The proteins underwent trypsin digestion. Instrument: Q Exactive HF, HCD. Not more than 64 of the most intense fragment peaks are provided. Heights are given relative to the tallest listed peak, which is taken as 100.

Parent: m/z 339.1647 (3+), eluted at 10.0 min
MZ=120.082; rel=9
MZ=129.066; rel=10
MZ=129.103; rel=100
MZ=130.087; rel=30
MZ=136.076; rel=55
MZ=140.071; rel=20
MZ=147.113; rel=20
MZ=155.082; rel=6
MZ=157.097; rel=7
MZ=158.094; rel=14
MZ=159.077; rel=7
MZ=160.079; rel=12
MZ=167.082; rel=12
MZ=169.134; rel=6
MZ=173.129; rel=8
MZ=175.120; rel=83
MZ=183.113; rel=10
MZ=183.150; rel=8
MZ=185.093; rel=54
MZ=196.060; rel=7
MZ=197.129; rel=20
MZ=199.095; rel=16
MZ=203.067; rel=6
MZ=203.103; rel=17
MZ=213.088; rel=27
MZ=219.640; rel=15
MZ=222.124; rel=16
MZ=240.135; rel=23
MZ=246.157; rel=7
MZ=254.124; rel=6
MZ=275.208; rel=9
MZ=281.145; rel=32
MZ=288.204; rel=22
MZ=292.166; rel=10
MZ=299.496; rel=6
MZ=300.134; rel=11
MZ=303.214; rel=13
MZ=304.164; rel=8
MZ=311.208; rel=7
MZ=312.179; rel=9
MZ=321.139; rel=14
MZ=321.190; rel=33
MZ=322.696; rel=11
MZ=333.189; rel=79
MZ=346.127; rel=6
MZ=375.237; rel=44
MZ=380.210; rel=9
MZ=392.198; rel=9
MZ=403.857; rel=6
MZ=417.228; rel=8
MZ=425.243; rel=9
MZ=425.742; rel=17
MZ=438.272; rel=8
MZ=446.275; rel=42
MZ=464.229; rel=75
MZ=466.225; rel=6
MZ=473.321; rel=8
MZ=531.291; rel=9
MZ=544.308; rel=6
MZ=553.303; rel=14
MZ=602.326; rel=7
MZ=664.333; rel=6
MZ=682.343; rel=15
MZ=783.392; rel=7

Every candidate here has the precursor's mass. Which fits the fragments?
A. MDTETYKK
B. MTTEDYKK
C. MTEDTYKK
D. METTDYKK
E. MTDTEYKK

Candidate B: MTTEDYKK.

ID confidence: 0.99
What each peak is:
m/z 129.103: y1-H2O+
m/z 130.087: y1-NH3+
m/z 136.076: Y immonium
m/z 147.113: y1+
m/z 219.640: y3++
m/z 275.208: y2+
m/z 392.198: y6++
m/z 438.272: y3+
m/z 553.303: y4+
m/z 664.333: y5-H2O+
m/z 682.343: y5+
m/z 783.392: y6+